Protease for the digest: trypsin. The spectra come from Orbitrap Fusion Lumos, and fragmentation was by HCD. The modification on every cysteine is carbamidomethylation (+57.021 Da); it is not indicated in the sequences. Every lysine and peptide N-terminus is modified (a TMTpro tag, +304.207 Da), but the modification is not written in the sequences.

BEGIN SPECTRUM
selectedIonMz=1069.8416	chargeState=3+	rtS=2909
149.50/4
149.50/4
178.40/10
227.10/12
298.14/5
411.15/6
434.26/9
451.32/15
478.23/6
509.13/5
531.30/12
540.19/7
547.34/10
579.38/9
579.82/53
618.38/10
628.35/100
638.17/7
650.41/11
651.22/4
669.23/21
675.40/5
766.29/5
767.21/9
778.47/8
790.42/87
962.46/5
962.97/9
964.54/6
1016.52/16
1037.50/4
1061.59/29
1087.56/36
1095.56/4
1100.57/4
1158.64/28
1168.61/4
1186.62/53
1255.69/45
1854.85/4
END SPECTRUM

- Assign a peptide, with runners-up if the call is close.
  1. ELAGDPEAVPES(ph)DEEPPPGEQAQK: 0.99

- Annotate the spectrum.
  227.10  int(PE)
298.14  int(PEA)
434.26  b1
451.32  y1
478.23  int(PPPGE)
509.13  int(PES(ph)D)
531.30  y7 2+
547.34  b2
579.38  y2
579.82  y8 2+
618.38  b3
628.35  y9 2+
638.17  int(PES(ph)DE)
650.41  y3
675.40  b4
767.21  int(PES(ph)DEE)
778.47  y4
790.42  b5
962.46  y15-H3PO4 2+
962.97  y15-H3PO4 2+ M+1
964.54  y6
1016.52  b7
1061.59  y7
1087.56  b8
1158.64  y8
1168.61  b9-H2O
1186.62  b9
1255.69  y9
1854.85  b15-H3PO4